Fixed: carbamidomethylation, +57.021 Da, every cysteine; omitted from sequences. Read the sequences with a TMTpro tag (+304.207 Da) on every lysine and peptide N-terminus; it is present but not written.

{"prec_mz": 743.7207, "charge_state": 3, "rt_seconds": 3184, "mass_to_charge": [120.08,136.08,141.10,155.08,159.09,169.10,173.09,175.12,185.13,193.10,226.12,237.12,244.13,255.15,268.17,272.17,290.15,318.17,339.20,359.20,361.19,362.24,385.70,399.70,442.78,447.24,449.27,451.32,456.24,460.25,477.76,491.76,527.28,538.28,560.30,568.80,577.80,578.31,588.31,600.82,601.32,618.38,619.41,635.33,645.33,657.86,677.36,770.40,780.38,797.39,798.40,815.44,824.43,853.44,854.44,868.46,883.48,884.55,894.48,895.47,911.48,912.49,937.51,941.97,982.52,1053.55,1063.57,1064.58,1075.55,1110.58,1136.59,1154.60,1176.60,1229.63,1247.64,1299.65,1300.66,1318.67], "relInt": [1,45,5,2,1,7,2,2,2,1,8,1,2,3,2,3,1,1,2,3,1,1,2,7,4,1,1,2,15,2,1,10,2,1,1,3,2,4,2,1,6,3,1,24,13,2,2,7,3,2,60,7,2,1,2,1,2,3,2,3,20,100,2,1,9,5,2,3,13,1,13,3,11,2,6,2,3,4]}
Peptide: GSEGYLAATYPAVGQTSPR
Confidence: 99%
Other contenders: none
Elemental formula: C92[13C]7H154N24[15N]2O32
Monoisotopic mass: 2228.1398 Da
Precursor mass error: +0.2 ppm
Explained intensity: 81%
Bonds covered: 17 of 18
From protein: Neurofibromin (Nf1, Q04690)
Taxon: Mus musculus
Order taken from the database: A12-V13
Explained peaks: 175.12 y1, 272.17 y2, 359.20 y3, 460.25 y4, 588.31 y5, 645.33 y6, 815.44 y8, 912.49 y9, 1075.55 y10, 538.28 y10²⁺, 1176.60 y11, 1247.64 y12, 1318.67 y13, 362.24 b1, 449.27 b2, 578.31 b3, 635.33 b4, 798.40 b5, 911.48 b6, 982.52 b7, 1053.55 b8, 1154.60 b9, 255.15 y2-NH3, 894.48 y9-H2O, 895.47 y9-NH3, 1229.63 y12-H2O, 1300.66 y13-H2O, 560.30 b3-H2O, 780.38 b5-H2O, 1136.59 b9-H2O, 1299.65 b10-H2O, 770.40 a5, 883.48 a6, 141.10 int. PA-CO, 155.08 int. AT-H2O, 169.10 int. PA, 173.09 int. AT, 185.13 int. LA, 226.12 int. AAT-H2O, 244.13 int. AAT, 268.17 int. PAV, 136.08 imm Y

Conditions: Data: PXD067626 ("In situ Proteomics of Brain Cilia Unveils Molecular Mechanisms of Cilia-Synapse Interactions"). The sample is from Mus musculus. Recorded for this sample: extract: streptavidin-enriched biotinylated proteins; fraction: fraction 4. Peptides were produced with trypsin as the protease. MS2 fragmentation method: HCD.